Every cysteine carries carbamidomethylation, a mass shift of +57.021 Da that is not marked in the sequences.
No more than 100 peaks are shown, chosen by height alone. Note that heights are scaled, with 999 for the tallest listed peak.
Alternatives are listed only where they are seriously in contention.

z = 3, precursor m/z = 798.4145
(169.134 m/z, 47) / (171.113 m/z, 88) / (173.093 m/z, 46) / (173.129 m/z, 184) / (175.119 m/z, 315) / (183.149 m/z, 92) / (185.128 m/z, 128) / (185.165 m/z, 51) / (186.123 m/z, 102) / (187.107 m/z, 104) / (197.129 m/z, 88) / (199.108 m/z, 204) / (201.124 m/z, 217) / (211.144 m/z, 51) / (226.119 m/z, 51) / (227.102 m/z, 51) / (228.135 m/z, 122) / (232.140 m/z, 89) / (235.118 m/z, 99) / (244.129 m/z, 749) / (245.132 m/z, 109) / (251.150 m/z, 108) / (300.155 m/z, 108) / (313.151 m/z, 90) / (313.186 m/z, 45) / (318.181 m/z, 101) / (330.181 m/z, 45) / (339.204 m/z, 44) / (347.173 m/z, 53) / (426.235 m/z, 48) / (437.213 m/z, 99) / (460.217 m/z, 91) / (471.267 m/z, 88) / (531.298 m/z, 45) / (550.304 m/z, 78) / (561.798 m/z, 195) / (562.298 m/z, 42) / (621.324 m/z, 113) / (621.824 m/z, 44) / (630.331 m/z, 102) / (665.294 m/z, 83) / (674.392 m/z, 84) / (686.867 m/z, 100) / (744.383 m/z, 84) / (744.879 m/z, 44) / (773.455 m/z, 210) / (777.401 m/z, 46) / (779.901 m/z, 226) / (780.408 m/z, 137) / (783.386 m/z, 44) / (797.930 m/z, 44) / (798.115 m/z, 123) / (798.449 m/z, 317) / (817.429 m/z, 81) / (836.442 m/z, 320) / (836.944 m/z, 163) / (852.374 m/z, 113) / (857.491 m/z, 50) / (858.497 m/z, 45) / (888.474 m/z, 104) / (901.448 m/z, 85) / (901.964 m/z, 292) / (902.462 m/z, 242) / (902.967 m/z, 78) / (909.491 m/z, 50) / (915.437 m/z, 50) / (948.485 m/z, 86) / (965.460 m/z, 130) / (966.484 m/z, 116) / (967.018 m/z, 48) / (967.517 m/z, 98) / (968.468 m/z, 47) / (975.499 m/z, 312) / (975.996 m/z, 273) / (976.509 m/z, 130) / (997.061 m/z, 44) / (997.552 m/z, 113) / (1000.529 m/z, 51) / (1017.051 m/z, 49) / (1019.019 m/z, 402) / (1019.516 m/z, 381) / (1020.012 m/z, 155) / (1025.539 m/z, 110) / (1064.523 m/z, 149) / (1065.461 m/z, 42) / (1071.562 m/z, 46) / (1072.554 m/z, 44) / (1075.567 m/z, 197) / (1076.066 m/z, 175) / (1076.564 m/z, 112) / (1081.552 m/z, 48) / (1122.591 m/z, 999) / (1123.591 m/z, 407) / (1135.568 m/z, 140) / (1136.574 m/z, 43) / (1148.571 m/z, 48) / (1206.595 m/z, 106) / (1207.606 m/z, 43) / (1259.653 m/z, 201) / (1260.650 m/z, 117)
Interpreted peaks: 175.119 (y1+ +R), 674.392 (y6+), 773.455 (y7+ +V), 888.474 (y8+ +D), 1025.539 (y9+ +H), 1122.591 (y10+ +P), 561.798 (y10++), 1259.653 (y11+ +H), 630.331 (y11++), 686.867 (y12++ +I), 744.383 (y13++ +D), 779.901 (y14++ +A), 836.442 (y15++ +L), 901.964 (y16++ +M), 975.499 (y17++ +F), 1019.019 (y18++ +S), 1075.567 (y19++ +L), 244.129 (b3+ +SGV), 621.324 (y11-H2O++), 966.484 (y17-H2O++), 226.119 (b3-H2O+), 339.204 (b4-H2O+), 426.235 (b5-H2O+), 817.429 (b8-H2O+), 173.129 (internal LS-CO), 185.128 (internal LA), 201.124 (internal LS), 235.118 (internal HP), 245.132 (internal ML), 251.150 (internal IH), 300.155 (internal LAD), 437.213 (internal ADIH), 562.298 (y10++ iso1), 621.824 (y11-H2O++ iso1), 744.879 (y13++ iso1), 780.408 (y14++ iso1), 836.944 (y15++ iso1), 902.462 (y16++ iso1), 902.967 (y16++ iso2), 975.996 (y17++ iso1), 1019.516 (y18++ iso1), 1020.012 (y18++ iso2), 1076.066 (y19++ iso1), 1076.564 (y19++ iso2), 1123.591 (y10+ iso1), 1260.650 (y11+ iso1)
Possible identities: {"SGVLSFMLADIHPHDVGTILDR": 0.99}
Modified residues: none
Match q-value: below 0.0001
Source protein: Cysteine desulfurase (sufS, Q1DD57)
Order not fixed by the main ion series: S1-V3, G17-D21

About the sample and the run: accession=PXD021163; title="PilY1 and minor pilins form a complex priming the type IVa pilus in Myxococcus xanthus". The specimen is from Myxococcus xanthus DK 1622. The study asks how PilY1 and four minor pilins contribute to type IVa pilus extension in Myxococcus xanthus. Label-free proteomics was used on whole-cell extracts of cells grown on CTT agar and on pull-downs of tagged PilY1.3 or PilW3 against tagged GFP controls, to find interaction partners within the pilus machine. Sample conditions: strain: DK1622 derivative. Proteins were digested with trypsin. Spectrometer: Q Exactive.